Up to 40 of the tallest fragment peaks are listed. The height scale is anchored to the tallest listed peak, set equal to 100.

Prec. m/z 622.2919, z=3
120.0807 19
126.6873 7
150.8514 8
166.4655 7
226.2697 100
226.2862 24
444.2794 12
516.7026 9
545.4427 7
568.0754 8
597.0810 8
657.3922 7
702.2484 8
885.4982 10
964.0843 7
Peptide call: VEEDDNFMDLVNPVTK [highly likely]
PTMs: none | Elemental formula: C80H125N19O30S | Theoretical neutral mass: 1863.8560 Da | Share of listed intensity explained: 23% | Bond coverage: 4 of 15 | Taxon: Chlamydomonas reinhardtii | Neutral mass: 1863.854 Da | Stretches of unproven order: V1-N6, F7-M8, D9-L10, V11-N12, P13-K16
Fragment assignments:
- 120.0807: Imm-F
- 444.2794: y4+
- 885.4982: y8+
- 702.2484: b6+
- 657.3922: y6+

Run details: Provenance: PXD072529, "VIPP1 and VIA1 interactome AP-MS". Organisms in this study: Synechocystis sp. PCC 6803 and Chlamydomonas reinhardtii. Digitonin lysis, anti-VIPP1 (Protein A Dynabeads) or anti-FLAG M2 immunoprecipitation, SDS-PAGE, in-gel reduction, alkylation and trypsin digestion; nano-LC C18 with Orbitrap Exploris 480 FAIMS DDA or Orbitrap Astral DIA. Conditions of this sample: extract: co-immunoprecipitation eluate, in-gel trypsin digest. enzyme=trypsin. The technique used to fragment the peptides was HCD.